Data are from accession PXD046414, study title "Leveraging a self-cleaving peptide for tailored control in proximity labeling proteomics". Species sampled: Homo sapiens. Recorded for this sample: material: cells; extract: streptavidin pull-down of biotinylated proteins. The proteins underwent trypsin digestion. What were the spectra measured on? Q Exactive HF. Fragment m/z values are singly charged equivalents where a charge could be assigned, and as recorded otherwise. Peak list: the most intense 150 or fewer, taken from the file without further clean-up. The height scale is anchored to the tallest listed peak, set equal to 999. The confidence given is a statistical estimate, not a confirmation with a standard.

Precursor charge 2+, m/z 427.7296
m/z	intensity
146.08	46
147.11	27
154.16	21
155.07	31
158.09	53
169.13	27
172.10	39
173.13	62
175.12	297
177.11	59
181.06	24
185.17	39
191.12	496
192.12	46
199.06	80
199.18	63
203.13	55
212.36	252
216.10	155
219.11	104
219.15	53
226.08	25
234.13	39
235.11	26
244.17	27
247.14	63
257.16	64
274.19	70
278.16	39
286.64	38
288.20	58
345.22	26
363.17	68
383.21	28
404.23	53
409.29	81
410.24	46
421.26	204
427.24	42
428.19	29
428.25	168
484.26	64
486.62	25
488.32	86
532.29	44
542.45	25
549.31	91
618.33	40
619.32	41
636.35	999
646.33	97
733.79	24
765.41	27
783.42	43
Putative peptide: AFSQFVR
Probability correct: 99%
Chemical formula: C40H59N11O10
Calculated mass: 853.4446 Da
Backbone bonds with an ion: 6 of 6
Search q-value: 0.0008
Neutral mass: 853.445 Da
Ion assignments: 158.09 (y1-NH3); 175.12 (y1); 191.12 (a2); 192.12 (a2 13C); 216.10 (int. SQ); 219.11 (b2); 219.15 (int. FV-CO); 235.11 (int. FS); 247.14 (int. FV); 257.16 (y2-NH3); 274.19 (y2); 363.17 (int. FSQ); 404.23 (y3-NH3); 421.26 (y3); 532.29 (y4-NH3); 549.31 (y4); 618.33 (y5-H2O); 619.32 (y5-NH3); 636.35 (y5); 765.41 (y6-H2O); 783.42 (y6)